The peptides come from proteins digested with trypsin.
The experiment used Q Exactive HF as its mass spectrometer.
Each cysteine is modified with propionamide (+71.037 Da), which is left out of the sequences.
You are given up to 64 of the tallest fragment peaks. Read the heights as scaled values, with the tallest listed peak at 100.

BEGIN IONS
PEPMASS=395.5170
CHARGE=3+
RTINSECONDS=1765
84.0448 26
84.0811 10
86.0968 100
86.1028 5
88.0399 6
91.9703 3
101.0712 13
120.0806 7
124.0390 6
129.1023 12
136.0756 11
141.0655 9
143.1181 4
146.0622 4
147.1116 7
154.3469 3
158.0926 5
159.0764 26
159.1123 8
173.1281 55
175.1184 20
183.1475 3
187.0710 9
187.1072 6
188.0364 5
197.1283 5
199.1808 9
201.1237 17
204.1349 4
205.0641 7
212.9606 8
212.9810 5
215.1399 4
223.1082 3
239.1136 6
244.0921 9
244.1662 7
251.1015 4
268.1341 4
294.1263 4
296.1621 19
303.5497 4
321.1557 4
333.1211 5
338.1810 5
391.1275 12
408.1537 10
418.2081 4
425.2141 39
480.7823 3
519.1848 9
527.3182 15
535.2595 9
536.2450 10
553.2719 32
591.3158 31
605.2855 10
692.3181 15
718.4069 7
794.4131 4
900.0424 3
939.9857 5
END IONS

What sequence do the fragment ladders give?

From precursor m/z 395.5170 and charge 3+, the neutral mass comes to 1183.529 Da.

The y ions, taken from the C-terminus, build up from water plus a proton (19.018):
y1 175.1184: +156.1006 = R
y2 338.1810: +163.0626 = Y
y3 425.2141: +87.0331 = S
y4 553.2719: +128.0578 = Q
y6 794.4131: +241.1412 = a gap consistent with L/I + Q
What remains between the final y ion and the whole peptide (MH+)? 390.12 = an unread stretch

We read the b series from the N-terminus, starting from a proton (1.007):
b? 187.0710: +186.0637 = a gap consistent with W, or A + D, or E + G
b? 244.0921: +57.0211 = G
b? 391.1275: +147.0354 = M(+15.99)
b? 519.1848: +128.0573 = Q

Joining the ladders at b 519.1848 and y 553.2719: 113.09 = L/I

These singly charged ions give only part of the sequence: <186.0637>GM[+15.9949]QLQSYR. I and L are not distinguished.

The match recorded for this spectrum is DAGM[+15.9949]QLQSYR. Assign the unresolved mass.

DA accounts for the 186.0637 gap (calc. 186.064).
Its calculated mass is 1183.529 Da, and the precursor gives 1183.529.

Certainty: 99%
Identified fragments:
- 175.1184: y1
- 338.1810: y2
- 425.2141: y3
- 553.2719: y4
- 794.4131: y6
- 535.2595: y9^2+
- 187.0710: b2
- 244.0921: b3
- 391.1275: b4
- 519.1848: b5
- 158.0926: y1-NH3
- 321.1557: y2-NH3
- 536.2450: y4-NH3
- 268.1341: y4-H2O^2+
- 88.0399: a1
- 159.0764: a2
- 205.0641: internal GM[+15.9949]
- 223.1082: internal SY-CO
- 251.1015: internal SY
- 333.1211: internal GM[+15.9949]Q
- 84.0448: immonium Q-NH3
- 86.0968: immonium L/I
- 101.0712: immonium Q
- 136.0756: immonium Y